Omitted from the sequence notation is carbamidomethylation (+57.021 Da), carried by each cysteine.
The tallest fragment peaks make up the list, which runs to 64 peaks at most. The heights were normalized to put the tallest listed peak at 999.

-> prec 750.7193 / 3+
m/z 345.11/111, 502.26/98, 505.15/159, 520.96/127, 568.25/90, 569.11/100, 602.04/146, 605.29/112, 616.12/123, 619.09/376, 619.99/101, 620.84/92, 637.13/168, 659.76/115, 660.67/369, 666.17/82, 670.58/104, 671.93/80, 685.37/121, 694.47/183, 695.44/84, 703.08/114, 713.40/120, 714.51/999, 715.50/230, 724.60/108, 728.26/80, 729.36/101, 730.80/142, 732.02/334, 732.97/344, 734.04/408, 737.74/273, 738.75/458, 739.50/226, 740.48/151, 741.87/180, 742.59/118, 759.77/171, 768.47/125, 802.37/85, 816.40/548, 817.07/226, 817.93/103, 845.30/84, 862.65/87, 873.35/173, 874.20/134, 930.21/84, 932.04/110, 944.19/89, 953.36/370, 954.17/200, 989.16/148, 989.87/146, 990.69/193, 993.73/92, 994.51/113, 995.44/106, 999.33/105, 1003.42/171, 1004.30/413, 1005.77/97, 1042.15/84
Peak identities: y3 +TPK at 345.11; y4 +C at 505.15; y5 +N at 619.09; y6 +L at 732.02; y7 +L at 845.30; y14++ at 738.75; b11++ at 616.12; b12++ +S at 659.76; b14++ +SL at 759.77; b15++ +L at 816.40; b16++ +N at 873.35; b17++ +C at 953.36; b18++ +T at 1004.30; y5 iso1 at 619.99
Rank 1: RIFVEELGASESSLLNCTPK (very strong, 99%)
Molecular formula: C97H160N26O33S
Calculated monoisotopic mass: 2249.1362 Da
Precursor error: -0.0 ppm
Intensity explained: 31%

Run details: Cleavage enzyme: trypsin. The technique used to fragment the peptides was CID. Fragments were measured at unit resolution, so match them within 0.5 m/z.